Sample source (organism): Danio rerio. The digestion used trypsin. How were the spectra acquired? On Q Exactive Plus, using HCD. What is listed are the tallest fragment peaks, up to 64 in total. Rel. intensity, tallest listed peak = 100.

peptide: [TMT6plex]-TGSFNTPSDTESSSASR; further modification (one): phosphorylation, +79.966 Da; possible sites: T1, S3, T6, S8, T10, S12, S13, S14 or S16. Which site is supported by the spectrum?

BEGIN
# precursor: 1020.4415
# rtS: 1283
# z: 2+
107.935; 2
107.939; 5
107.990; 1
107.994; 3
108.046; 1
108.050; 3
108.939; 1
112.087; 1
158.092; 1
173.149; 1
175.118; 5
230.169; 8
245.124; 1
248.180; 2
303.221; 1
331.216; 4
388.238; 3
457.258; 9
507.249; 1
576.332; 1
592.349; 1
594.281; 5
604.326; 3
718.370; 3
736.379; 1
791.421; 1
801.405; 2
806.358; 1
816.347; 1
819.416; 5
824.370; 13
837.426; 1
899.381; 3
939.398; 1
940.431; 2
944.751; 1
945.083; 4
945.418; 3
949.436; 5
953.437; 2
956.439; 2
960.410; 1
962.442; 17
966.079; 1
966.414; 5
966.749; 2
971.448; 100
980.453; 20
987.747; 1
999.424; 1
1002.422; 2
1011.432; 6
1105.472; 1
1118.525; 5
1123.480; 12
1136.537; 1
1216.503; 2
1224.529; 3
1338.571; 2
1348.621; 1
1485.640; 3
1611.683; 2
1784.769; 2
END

Localized to S3: [TMT6plex]-TGS[Phospho]FNTPSDTESSSASR. The fragment evidence, b1 at 331.216 and b2 at 388.238, agrees with S3 but not with T1. y12 at 1224.529, y13 at 1338.571 and y14 at 1485.640: consistent with S3, not with T6. ion(s): y11 at 1123.480, y12 at 1224.529 and y14 at 1485.640 | fits: S3 | does not fit: S8.

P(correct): 0.99
Peaks accounted for: p-H3PO4^2+ at 971.45; y8 at 824.37; y11 at 1123.48; b3-H3PO4 at 457.26; whole tag at 230.17; p-H2O^2+ at 1011.43; b9-H3PO4 at 1118.53; y6 at 594.28; y1 at 175.12; b6-H3PO4 at 819.42; b1 at 331.22; b2 at 388.24; b6-H2O at 899.38; y14 at 1485.64; b4-H3PO4 at 604.33; b5-H3PO4 at 718.37; y12 at 1224.53; y13 at 1338.57; b9 at 1216.50; y16-H3PO4 at 1611.68; b5 at 816.35; y2-NH3 at 245.12; y9 at 939.40; a1 at 303.22; b11-H3PO4 at 1348.62; y1-NH3 at 158.09; y11-H2O at 1105.47; y5 at 507.25; imm. R-NH3 at 112.09; y8-H2O at 806.36